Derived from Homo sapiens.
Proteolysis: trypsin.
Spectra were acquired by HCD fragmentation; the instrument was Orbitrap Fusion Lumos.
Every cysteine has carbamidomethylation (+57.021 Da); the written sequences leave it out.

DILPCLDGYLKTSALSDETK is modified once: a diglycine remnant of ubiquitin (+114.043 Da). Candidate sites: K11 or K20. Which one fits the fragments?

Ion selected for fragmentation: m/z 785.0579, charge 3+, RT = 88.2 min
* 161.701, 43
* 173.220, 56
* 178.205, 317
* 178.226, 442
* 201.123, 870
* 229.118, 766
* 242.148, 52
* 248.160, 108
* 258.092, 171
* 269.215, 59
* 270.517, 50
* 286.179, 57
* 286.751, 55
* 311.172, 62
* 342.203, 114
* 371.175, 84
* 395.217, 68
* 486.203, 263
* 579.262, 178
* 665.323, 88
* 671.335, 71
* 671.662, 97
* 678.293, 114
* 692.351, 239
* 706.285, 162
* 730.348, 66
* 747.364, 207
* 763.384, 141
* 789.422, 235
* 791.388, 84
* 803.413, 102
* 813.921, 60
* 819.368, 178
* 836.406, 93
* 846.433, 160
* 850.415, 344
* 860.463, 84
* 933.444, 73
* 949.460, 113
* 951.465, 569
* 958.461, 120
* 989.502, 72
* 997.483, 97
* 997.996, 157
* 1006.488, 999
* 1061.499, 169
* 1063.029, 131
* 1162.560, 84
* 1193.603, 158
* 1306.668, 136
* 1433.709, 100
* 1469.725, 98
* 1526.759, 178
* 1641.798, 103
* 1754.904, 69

The modification lies on K11, hence DILPCLDGYLK(+114.04)TSALSDETK. y6 at 692.351, y8 at 850.415 and y9 at 951.465: consistent with K11, not with K20.

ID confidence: secure
Peak assignments:
- y2, 248.160
- y5, 579.262
- y6, 692.351
- y7, 763.384
- y8, 850.415
- y9, 951.465
- y10, 1193.603
- y13, 1526.759
- y14, 1641.798
- y17²⁺, 1006.488
- y18²⁺, 1063.029
- b2, 229.118
- b3, 342.203
- y9-H2O, 933.444
- y17-H2O²⁺, 997.483
- a2, 201.123
- PC internal, 258.092
- LPC internal, 371.175
- PCLD internal, 486.203
- PCLDGY internal, 706.285